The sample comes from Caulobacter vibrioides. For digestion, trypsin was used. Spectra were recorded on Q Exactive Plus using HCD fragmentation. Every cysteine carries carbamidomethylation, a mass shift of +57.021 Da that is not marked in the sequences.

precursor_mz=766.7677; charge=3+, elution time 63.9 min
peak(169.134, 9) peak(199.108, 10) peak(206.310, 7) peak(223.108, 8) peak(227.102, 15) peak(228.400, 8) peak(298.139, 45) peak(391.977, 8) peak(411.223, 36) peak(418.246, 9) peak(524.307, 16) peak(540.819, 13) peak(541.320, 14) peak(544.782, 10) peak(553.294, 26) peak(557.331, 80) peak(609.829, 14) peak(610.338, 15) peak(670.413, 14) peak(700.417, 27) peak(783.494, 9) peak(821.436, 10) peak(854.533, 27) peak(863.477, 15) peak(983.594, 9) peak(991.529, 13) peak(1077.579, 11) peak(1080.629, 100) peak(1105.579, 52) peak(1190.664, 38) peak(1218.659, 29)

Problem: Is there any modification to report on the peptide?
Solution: No, none.

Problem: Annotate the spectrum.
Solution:
  557.331 y5
  670.413 y6
  783.494 y7
  854.533 y8
  1080.629 y10
  540.819 y10²⁺
  700.417 b6
  863.477 b7
  991.529 b8
  1105.579 b9
  553.294 b9²⁺
  1218.659 b10
  609.829 b10²⁺
  544.782 b9-NH3²⁺
  1077.579 a9
  1190.664 a10
  199.108 internal-PE-CO
  227.102 internal-PE
  298.139 internal-PEA
  411.223 internal-LPEA
  524.307 internal-PEALL
  541.320 y10²⁺+i

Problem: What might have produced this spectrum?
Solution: FLRPVSYQNLPEALLPAELK (almost certain, 99%)

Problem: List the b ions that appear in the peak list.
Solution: b6, b7, b8, b9 and b10.

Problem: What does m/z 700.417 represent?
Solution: That's b6 at m/z 700.417, in other words the first 6 residues (FLRPVS), charge 1+.